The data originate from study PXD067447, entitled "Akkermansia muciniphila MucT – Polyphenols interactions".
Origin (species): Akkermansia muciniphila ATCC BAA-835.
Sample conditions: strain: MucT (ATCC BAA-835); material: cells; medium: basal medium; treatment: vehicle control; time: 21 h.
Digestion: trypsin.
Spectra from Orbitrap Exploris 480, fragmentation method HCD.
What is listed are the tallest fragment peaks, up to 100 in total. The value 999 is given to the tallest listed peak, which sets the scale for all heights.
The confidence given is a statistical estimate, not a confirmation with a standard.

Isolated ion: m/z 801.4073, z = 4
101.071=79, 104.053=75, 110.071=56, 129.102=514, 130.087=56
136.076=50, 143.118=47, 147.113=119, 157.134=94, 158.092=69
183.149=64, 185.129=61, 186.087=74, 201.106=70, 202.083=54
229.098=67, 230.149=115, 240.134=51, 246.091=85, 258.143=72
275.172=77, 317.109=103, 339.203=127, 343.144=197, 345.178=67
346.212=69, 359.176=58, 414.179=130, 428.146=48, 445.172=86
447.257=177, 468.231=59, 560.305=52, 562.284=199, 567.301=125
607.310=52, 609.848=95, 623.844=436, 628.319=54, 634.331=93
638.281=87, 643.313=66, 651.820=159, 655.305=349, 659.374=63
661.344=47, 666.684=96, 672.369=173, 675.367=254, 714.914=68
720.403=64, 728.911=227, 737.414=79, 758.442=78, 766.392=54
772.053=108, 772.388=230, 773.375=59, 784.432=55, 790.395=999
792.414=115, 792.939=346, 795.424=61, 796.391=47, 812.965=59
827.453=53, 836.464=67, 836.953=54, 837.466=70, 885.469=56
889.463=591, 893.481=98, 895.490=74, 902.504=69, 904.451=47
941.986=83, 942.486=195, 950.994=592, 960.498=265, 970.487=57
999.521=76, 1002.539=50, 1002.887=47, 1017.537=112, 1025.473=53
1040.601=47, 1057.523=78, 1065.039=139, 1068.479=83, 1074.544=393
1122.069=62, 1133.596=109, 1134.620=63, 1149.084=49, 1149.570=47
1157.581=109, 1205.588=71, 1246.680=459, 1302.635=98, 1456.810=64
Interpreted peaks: 147.11 [y1] | 275.17 [y2] | 346.21 [y3] | 447.26 [y4] | 562.28 [y5] | 675.37 [y6] | 790.40 [y7] | 889.46 [y8] | 960.50 [y9] | 1074.54 [y10] | 1205.59 [y11] | 1302.64 [y12] | 651.82 [y12++] | 230.15 [b2] | 345.18 [b3] | 607.31 [b5] | 1133.60 [b9] | 567.30 [b9++] | 1246.68 [b10] | 623.84 [b10++] | 672.37 [b11++] | 1456.81 [b12] | 728.91 [b12++] | 792.94 [b13++] | 836.46 [b14++] | 893.48 [b15++] | 950.99 [b16++] | 634.33 [b16+++] | 999.52 [b17++] | 666.68 [b17+++] | 1065.04 [b18++] | 1122.07 [b19++] | 1157.58 [b20++] | 772.05 [b20+++] | 129.10 [y1-H2O] | 130.09 [y1-NH3] | 258.14 [y2-NH3] | 772.39 [y7-H2O] | 773.38 [y7-NH3] | 942.49 [y9-H2O] | 1057.52 [y10-NH3] | 643.31 [y12-NH3++] | 784.43 [b13-NH3++] | 827.45 [b14-H2O++] | 941.99 [b16-H2O++] | 158.09 [internal-NA-CO] | 186.09 [internal-NA] | 201.11 [internal-PM-CO] | 202.08 [internal-SN] | 229.10 [internal-PM] | 246.09 [internal-MN] | 317.11 [internal-SND] | 339.20 [internal-PLQ] | 343.14 [internal-PMN] | 414.18 [internal-PMNA] | 655.31 [internal-PLQSND] | 101.07 [immonium Q] | 104.05 [immonium M] | 136.08 [immonium Y]
Best candidate: TKDYVIRQELPLQSNDPMNAVDLDTAQK [0.99]
Calculated monoisotopic mass: 3201.5976 Da
Matched intensity: 79%
Backbone bonds with an ion: 22 of 27
From protein: Outer membrane protein assembly factor BamA (Amuc_1053, B2UQZ4)
Protein positions: 410-437
Protein's organism: Akkermansia muciniphila
Observed mass: 3201.600 Da
Residues the ladder does not order: T1-K2, Y4-V5, I6-E9